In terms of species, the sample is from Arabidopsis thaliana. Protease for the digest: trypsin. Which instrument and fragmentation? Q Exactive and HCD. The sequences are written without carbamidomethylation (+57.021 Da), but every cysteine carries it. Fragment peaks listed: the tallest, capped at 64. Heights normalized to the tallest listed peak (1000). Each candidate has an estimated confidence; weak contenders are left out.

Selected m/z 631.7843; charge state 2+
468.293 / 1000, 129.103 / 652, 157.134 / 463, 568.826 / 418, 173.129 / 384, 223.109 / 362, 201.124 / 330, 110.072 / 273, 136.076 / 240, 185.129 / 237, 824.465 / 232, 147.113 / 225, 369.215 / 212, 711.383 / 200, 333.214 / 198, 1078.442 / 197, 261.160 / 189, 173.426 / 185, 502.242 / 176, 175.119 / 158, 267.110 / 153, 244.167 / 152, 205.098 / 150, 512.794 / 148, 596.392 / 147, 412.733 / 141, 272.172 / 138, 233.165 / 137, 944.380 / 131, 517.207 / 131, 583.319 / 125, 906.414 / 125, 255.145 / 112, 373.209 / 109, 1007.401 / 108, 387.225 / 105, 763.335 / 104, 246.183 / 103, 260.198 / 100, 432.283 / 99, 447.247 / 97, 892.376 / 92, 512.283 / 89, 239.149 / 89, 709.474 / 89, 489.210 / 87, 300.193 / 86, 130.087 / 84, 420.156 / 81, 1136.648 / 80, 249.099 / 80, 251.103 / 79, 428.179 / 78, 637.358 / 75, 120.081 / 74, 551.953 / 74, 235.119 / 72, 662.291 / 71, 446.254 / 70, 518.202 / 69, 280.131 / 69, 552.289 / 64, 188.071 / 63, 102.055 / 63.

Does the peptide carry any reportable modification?
None.

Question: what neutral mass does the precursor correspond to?
By the relation M = (m/z − 1.00728) × 2, M is 1261.554 Da.

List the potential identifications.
{"ALADETCEEPK": "very strong"}

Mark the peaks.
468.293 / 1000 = ?, 129.103 / 652 = y1-H2O+, 157.134 / 463 = a2+, 568.826 / 418 = ?, 173.129 / 384 = ?, 223.109 / 362 = ?, 201.124 / 330 = ?, 110.072 / 273 = ?, 136.076 / 240 = ?, 185.129 / 237 = b2+, 824.465 / 232 = ?, 147.113 / 225 = y1+, 369.215 / 212 = ?, 711.383 / 200 = ?, 333.214 / 198 = ?, 1078.442 / 197 = y9+, 261.160 / 189 = ?, 173.426 / 185 = ?, 502.242 / 176 = ?, 175.119 / 158 = ?, 267.110 / 153 = ?, 244.167 / 152 = y2+, 205.098 / 150 = ?, 512.794 / 148 = ?, 596.392 / 147 = ?, 412.733 / 141 = ?, 272.172 / 138 = ?, 233.165 / 137 = ?, 944.380 / 131 = ?, 517.207 / 131 = ?, 583.319 / 125 = ?, 906.414 / 125 = ?, 255.145 / 112 = ?, 373.209 / 109 = y3+, 1007.401 / 108 = y8+, 387.225 / 105 = ?, 763.335 / 104 = y6+, 246.183 / 103 = ?, 260.198 / 100 = ?, 432.283 / 99 = ?, 447.247 / 97 = ?, 892.376 / 92 = y7+, 512.283 / 89 = ?, 239.149 / 89 = ?, 709.474 / 89 = ?, 489.210 / 87 = ?, 300.193 / 86 = ?, 130.087 / 84 = y1-NH3+, 420.156 / 81 = ?, 1136.648 / 80 = ?, 249.099 / 80 = ?, 251.103 / 79 = ?, 428.179 / 78 = ?, 637.358 / 75 = ?, 120.081 / 74 = ?, 551.953 / 74 = ?, 235.119 / 72 = ?, 662.291 / 71 = y5+, 446.254 / 70 = ?, 518.202 / 69 = ?, 280.131 / 69 = ?, 552.289 / 64 = ?, 188.071 / 63 = ?, 102.055 / 63 = Imm-E.

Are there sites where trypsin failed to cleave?
Missed cleavages: none.

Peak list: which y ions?
y1, y2, y3, y5, y6, y7, y8 and y9.